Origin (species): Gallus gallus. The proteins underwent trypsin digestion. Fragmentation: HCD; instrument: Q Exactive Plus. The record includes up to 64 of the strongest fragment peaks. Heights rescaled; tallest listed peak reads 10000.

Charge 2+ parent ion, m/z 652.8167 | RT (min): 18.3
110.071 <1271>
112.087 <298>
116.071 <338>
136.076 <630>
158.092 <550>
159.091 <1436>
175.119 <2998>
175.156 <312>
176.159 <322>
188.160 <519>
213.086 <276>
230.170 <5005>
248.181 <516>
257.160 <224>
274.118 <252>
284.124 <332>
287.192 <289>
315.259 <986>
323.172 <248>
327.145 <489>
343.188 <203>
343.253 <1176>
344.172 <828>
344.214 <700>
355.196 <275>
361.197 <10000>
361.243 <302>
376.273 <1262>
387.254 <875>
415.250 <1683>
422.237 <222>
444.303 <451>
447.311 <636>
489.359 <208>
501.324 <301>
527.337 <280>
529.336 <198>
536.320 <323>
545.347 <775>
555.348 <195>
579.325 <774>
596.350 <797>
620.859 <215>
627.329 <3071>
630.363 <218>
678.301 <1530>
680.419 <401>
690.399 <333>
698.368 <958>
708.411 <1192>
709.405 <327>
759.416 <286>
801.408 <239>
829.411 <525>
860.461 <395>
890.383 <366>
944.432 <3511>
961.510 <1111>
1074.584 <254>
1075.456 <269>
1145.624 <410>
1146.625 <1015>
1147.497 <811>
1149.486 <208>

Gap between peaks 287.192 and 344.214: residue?
Gap 57.022: glycine (G), residue mass 57.021.

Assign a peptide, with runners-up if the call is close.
{"(+229.16)-GGAPDAMDWR": "99%"}

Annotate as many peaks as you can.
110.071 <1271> unassigned
112.087 <298> immonium R-NH3
116.071 <338> unassigned
136.076 <630> unassigned
158.092 <550> y(1)-NH3
159.091 <1436> immonium W
175.119 <2998> y(1)
175.156 <312> unassigned
176.159 <322> unassigned
188.160 <519> unassigned
213.086 <276> internal-PD
230.170 <5005> cleaved tag
248.181 <516> unassigned
257.160 <224> unassigned
274.118 <252> unassigned
284.124 <332> internal-APD
287.192 <289> b(1)
315.259 <986> unassigned
323.172 <248> unassigned
327.145 <489> unassigned
343.188 <203> y(2)-H2O
343.253 <1176> unassigned
344.172 <828> y(2)-NH3
344.214 <700> b(2)
355.196 <275> unassigned
361.197 <10000> y(2)
361.243 <302> unassigned
376.273 <1262> unassigned
387.254 <875> a(3)
415.250 <1683> b(3)
422.237 <222> unassigned
444.303 <451> unassigned
447.311 <636> unassigned
489.359 <208> unassigned
501.324 <301> unassigned
527.337 <280> unassigned
529.336 <198> unassigned
536.320 <323> unassigned
545.347 <775> unassigned
555.348 <195> unassigned
579.325 <774> unassigned
596.350 <797> unassigned
620.859 <215> unassigned
627.329 <3071> b(5)
630.363 <218> unassigned
678.301 <1530> y(5)
680.419 <401> unassigned
690.399 <333> unassigned
698.368 <958> b(6)
708.411 <1192> unassigned
709.405 <327> unassigned
759.416 <286> unassigned
801.408 <239> a(7)
829.411 <525> b(7)
860.461 <395> unassigned
890.383 <366> y(7)
944.432 <3511> b(8)
961.510 <1111> unassigned
1074.584 <254> unassigned
1075.456 <269> unassigned
1145.624 <410> unassigned
1146.625 <1015> unassigned
1147.497 <811> unassigned
1149.486 <208> unassigned
Apparently also in the isolation window: (+229.16)-ITTYPPGAVR [z=2] - b(2) 444.303, b(3) 545.347, y(6) 596.350, b(4) 708.411, y(7) 759.416, y(8) 860.461, y(9) 961.510